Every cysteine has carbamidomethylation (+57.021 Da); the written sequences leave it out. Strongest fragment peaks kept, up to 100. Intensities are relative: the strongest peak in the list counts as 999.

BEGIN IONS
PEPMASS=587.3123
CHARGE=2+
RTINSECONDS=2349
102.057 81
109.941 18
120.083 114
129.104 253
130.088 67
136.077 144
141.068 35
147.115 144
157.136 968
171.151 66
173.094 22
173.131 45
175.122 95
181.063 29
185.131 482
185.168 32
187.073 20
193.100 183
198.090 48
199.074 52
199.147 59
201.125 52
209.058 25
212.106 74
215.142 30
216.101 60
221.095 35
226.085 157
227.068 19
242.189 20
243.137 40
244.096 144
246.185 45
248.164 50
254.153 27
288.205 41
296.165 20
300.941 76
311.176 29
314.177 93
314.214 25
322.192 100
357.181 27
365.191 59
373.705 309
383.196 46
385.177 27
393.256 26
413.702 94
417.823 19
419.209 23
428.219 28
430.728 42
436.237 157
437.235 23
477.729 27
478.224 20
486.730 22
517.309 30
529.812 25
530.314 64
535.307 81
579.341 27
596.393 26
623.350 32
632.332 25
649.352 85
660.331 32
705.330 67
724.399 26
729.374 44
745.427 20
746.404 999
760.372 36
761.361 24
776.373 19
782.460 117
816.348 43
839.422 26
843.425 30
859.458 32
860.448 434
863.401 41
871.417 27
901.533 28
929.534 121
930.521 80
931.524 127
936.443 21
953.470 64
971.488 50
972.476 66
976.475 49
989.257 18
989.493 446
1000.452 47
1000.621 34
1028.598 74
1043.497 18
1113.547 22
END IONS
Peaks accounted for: {"102.057": "E immonium", "120.083": "F immonium", "157.136": "a2", "175.122": "y1", "185.131": "b2", "212.106": "int. NP", "215.142": "int. IE-CO", "216.101": "int. EN-CO", "226.085": "int. EN-H2O", "243.137": "int. IE", "244.096": "int. EN", "296.165": "b3-H2O", "311.176": "int. PNV", "314.177": "b3", "322.192": "y2", "357.181": "int. IEN", "365.191": "y6-NH3++", "373.705": "y6++", "419.209": "y3-NH3", "428.219": "b4", "430.728": "y7++", "436.237": "y3", "535.307": "y4", "649.352": "y5", "729.374": "y6-NH3", "746.404": "y6", "843.425": "y7-NH3", "860.448": "y7", "971.488": "y8-H2O", "972.476": "y8-NH3", "989.493": "y8"}
Peptide candidates:
* AIENPNVNFR (99%)
Elemental formula: C51H80N16O16; Precursor mass error: +13.8 ppm; Intensity explained: 61%; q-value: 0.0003

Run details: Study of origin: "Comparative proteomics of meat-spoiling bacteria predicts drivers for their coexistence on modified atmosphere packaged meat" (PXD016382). Recorded for this sample: material: bacterial cells; medium: meat simulation medium; time: exponential growth phase. Digested with trypsin. Note that the data were acquired on Q Exactive HF-X with HCD fragmentation.